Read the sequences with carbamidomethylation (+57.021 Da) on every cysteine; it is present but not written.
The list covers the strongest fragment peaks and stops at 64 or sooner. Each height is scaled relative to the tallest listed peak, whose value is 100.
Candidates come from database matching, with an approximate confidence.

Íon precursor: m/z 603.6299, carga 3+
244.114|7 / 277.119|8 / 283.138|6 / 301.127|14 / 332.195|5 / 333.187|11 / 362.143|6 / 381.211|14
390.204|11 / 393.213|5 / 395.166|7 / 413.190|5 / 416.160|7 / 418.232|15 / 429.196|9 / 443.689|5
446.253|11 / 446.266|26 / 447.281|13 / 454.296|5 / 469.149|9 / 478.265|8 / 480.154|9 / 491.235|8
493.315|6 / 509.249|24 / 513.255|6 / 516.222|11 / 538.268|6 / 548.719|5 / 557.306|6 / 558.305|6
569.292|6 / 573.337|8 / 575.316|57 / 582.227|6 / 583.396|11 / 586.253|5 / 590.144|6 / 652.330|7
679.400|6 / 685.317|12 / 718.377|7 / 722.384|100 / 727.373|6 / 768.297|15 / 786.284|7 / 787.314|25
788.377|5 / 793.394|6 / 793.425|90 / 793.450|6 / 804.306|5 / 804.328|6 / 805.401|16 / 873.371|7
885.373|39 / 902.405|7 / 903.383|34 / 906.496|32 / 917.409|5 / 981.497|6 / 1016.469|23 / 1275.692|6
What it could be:
- YHDVDSSVLAFEIASR [99%]
Modified residues: none
Formula: C80H121N21O27
Calculated monoisotopic mass: 1807.8741 Da
Precursor mass error: -3.4 ppm
Explained intensity: 54%
Backbone bonds with an ion: 9 of 15
From protein: Elongation factor G (fusA, B8H414)
Location: 572-587
Taxon: Caulobacter vibrioides
Precursor neutral mass: 1807.868 Da
Peak annotations:
722.38,y6+
793.43,y7+
575.32,y5+
885.37,b8-H2O+
903.38,b8+
906.50,y8+
446.27,y4+
1016.47,b9+
301.13,b2+
333.19,y3+
390.20,internal FEI
277.12,internal FE
416.16,b3+
557.31,y5-H2O+
332.20,internal LAF
804.31,b7+

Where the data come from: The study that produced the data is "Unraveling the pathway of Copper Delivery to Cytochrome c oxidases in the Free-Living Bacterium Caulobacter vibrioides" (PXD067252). The sample material stems from Caulobacter vibrioides NA1000. Cleaved with trypsin. The measurements were made on timsTOF Pro.